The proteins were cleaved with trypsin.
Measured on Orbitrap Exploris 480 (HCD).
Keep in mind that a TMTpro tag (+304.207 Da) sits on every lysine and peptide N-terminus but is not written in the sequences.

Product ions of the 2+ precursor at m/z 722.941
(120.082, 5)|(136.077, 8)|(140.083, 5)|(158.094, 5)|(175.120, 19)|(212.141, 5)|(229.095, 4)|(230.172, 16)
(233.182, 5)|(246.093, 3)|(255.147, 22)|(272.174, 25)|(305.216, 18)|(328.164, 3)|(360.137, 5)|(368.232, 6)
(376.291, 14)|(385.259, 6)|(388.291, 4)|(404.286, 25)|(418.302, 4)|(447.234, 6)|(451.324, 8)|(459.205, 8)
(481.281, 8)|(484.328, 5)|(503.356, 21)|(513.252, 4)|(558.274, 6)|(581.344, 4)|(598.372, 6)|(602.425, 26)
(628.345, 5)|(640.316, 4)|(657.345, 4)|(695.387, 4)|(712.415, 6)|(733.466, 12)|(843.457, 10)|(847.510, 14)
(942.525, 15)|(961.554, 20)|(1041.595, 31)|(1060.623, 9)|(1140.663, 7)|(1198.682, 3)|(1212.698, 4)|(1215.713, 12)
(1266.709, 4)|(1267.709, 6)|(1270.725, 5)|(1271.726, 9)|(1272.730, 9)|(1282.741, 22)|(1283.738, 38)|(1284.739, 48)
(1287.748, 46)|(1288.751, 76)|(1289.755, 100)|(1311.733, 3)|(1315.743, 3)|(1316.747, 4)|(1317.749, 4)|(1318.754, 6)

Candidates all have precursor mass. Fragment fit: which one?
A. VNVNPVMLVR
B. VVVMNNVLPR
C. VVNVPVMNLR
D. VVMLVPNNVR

Selected: B, VVVMNNVLPR. Series b and y, matched ions: 3 for A, 16 for B, 5 for C and 5 for D.

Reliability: almost certain, 99%
Fragment annotation:
  175.12 y1
  272.17 y2
  385.26 y3
  484.33 y4
  598.37 y5
  712.42 y6
  843.46 y7
  942.53 y8
  1041.60 y9
  404.29 b1
  503.36 b2
  602.43 b3
  733.47 b4
  847.51 b5
  961.55 b6
  1060.62 b7
  158.09 y1-NH3
  255.15 y2-NH3
  368.23 y3-NH3
  581.34 y5-NH3
  695.39 y6-NH3
  376.29 a1
  328.16 internal NNV
  360.14 internal MNN
  459.21 internal VMNN
  305.22 cleaved tag